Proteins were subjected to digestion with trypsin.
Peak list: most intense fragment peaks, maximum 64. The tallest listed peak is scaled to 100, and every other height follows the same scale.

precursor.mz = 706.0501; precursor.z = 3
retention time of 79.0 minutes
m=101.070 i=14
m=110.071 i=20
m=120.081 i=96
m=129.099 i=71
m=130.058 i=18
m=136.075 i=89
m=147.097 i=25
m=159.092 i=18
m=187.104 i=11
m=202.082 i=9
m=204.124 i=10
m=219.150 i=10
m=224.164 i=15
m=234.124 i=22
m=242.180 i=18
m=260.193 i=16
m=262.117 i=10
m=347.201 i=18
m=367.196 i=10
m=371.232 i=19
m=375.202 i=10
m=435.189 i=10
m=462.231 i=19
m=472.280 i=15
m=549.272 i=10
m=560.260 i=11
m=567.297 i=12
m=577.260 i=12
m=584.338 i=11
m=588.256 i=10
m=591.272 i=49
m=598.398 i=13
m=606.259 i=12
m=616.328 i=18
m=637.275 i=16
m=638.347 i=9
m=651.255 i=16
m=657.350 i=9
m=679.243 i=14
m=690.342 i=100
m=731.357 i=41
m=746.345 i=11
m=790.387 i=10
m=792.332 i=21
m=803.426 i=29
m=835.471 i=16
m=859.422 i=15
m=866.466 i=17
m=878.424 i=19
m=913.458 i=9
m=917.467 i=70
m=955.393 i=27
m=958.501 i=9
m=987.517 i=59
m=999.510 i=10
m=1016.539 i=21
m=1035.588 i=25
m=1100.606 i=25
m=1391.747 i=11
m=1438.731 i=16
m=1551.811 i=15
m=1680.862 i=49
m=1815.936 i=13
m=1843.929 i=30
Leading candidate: IKPGM(+15.99)TLTEIVNIVEDATR
Chance of being right: 0.90
Share of listed intensity explained: 27%
Fragment annotation:
m=101.070 i=14 unassigned
m=110.071 i=20 unassigned
m=120.081 i=96 unassigned
m=129.099 i=71 unassigned
m=130.058 i=18 unassigned
m=136.075 i=89 unassigned
m=147.097 i=25 unassigned
m=159.092 i=18 unassigned
m=187.104 i=11 unassigned
m=202.082 i=9 unassigned
m=204.124 i=10 unassigned
m=219.150 i=10 unassigned
m=224.164 i=15 unassigned
m=234.124 i=22 unassigned
m=242.180 i=18 unassigned
m=260.193 i=16 unassigned
m=262.117 i=10 unassigned
m=347.201 i=18 y3
m=367.196 i=10 unassigned
m=371.232 i=19 unassigned
m=375.202 i=10 unassigned
m=435.189 i=10 unassigned
m=462.231 i=19 y4
m=472.280 i=15 unassigned
m=549.272 i=10 unassigned
m=560.260 i=11 unassigned
m=567.297 i=12 unassigned
m=577.260 i=12 unassigned
m=584.338 i=11 unassigned
m=588.256 i=10 unassigned
m=591.272 i=49 y5
m=598.398 i=13 unassigned
m=606.259 i=12 unassigned
m=616.328 i=18 unassigned
m=637.275 i=16 unassigned
m=638.347 i=9 unassigned
m=651.255 i=16 unassigned
m=657.350 i=9 unassigned
m=679.243 i=14 unassigned
m=690.342 i=100 y6
m=731.357 i=41 unassigned
m=746.345 i=11 unassigned
m=790.387 i=10 unassigned
m=792.332 i=21 unassigned
m=803.426 i=29 y7
m=835.471 i=16 unassigned
m=859.422 i=15 unassigned
m=866.466 i=17 unassigned
m=878.424 i=19 unassigned
m=913.458 i=9 unassigned
m=917.467 i=70 y8
m=955.393 i=27 unassigned
m=958.501 i=9 unassigned
m=987.517 i=59 b9
m=999.510 i=10 y9-NH3
m=1016.539 i=21 y9
m=1035.588 i=25 unassigned
m=1100.606 i=25 b10
m=1391.747 i=11 unassigned
m=1438.731 i=16 unassigned
m=1551.811 i=15 unassigned
m=1680.862 i=49 unassigned
m=1815.936 i=13 unassigned
m=1843.929 i=30 unassigned